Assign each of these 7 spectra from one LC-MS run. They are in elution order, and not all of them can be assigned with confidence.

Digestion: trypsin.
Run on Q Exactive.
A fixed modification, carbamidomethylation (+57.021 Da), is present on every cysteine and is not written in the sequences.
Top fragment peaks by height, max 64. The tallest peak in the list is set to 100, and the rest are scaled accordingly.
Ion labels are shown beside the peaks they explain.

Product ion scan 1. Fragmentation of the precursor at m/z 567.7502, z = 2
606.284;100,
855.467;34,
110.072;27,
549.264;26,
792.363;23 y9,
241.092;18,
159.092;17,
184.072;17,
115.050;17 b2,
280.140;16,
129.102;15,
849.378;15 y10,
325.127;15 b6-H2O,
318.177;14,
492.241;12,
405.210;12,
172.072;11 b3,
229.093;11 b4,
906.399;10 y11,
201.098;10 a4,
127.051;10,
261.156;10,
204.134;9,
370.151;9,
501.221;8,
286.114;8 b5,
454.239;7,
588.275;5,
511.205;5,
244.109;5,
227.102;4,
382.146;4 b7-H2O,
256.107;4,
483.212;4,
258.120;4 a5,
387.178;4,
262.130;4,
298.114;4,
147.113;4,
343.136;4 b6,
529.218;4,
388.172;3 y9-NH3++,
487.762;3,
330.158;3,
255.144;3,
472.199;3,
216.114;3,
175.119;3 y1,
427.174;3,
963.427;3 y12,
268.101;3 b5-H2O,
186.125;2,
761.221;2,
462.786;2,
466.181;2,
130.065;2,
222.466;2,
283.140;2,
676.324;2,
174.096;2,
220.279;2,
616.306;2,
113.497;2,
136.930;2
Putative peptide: GGGGGGGSSSNAGGR, 0.90
Chemical formula: C40H67N19O20; Calculated monoisotopic mass: 1133.4810 Da; Explained intensity: 24%; Bond coverage: 6 of 14; Residues the ladder does not order: G7-G14

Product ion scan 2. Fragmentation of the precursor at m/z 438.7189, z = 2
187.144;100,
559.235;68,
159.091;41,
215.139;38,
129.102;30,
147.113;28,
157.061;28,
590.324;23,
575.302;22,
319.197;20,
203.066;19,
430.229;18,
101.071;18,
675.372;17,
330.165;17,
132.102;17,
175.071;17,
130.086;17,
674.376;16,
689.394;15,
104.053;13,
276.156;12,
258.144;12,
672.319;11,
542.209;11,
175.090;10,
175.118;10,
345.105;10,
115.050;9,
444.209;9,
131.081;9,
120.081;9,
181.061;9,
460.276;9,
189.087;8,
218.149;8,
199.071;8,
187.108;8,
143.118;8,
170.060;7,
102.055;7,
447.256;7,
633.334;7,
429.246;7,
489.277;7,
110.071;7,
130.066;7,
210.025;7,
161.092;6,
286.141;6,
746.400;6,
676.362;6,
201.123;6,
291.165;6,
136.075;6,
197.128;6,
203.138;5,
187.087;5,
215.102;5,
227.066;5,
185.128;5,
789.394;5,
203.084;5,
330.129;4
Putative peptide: unidentified

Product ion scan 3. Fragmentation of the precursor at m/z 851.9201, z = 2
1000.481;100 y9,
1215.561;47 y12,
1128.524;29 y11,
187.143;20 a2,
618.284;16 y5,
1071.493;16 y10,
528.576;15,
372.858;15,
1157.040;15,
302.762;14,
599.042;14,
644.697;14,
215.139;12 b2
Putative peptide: TLTTASGAPVADNQNSR, 0.90
Chemical formula: C68H115N23O28; Calculated monoisotopic mass: 1701.8282 Da; Explained intensity: 73%; Bond coverage: 6 of 16; Residues the ladder does not order: T1-L2, T3-A5, P9-D12, N13-R17

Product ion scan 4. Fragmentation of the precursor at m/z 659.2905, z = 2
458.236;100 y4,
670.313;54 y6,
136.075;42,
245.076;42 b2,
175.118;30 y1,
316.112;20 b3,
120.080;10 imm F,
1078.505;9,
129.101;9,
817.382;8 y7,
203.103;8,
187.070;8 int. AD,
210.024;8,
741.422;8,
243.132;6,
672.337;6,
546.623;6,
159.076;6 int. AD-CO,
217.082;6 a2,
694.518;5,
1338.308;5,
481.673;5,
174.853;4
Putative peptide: DEAANFPDPADR, 0.95
Chemical formula: C55H80N16O22; Calculated monoisotopic mass: 1316.5633 Da; Explained intensity: 70%; Bond coverage: 6 of 11; Residues the ladder does not order: D1-E2, A4-N5, P7-D8, P9-D11

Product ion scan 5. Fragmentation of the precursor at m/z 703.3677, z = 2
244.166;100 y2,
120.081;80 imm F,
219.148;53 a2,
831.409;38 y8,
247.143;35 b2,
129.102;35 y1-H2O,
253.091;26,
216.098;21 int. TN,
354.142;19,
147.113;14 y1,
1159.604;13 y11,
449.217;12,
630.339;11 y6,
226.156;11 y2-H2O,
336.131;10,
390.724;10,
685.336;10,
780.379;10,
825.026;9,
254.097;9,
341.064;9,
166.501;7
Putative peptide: VFTNINSATVDPK, 0.90
Chemical formula: C62H100N16O21; Calculated monoisotopic mass: 1404.7249 Da; Explained intensity: 76%; Bond coverage: 5 of 12; Residues the ladder does not order: V1-F2, T3-I5, N6-S7, A8-D11

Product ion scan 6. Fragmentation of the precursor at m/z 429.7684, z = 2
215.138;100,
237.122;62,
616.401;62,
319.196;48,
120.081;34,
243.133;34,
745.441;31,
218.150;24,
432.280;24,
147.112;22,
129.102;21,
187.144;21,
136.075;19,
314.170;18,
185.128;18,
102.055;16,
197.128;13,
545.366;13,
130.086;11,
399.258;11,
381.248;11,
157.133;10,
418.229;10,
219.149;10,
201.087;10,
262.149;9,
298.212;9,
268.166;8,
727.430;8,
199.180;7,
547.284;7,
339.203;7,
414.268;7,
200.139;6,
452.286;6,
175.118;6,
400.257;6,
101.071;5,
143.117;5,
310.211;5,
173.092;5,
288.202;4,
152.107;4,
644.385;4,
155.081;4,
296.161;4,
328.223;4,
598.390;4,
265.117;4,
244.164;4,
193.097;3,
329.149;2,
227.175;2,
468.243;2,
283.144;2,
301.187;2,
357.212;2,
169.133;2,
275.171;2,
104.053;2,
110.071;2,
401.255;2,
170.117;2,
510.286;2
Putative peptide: none found

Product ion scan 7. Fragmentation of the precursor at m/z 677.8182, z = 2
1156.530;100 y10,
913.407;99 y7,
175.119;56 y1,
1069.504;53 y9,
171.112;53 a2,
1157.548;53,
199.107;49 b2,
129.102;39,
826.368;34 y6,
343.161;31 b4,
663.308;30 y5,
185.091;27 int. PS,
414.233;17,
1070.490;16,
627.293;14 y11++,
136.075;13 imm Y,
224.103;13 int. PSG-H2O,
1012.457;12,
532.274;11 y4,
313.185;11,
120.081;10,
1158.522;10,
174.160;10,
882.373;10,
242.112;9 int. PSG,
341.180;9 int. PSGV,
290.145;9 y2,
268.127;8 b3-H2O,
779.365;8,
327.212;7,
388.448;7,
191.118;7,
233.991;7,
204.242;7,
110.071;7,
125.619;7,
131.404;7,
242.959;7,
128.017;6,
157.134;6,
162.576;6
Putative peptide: TPSGVSYMLEDR, 0.99
Chemical formula: C57H91N15O21S; Calculated monoisotopic mass: 1353.6235 Da; Explained intensity: 69%; Bond coverage: 10 of 11; Residues the ladder does not order: L9-E10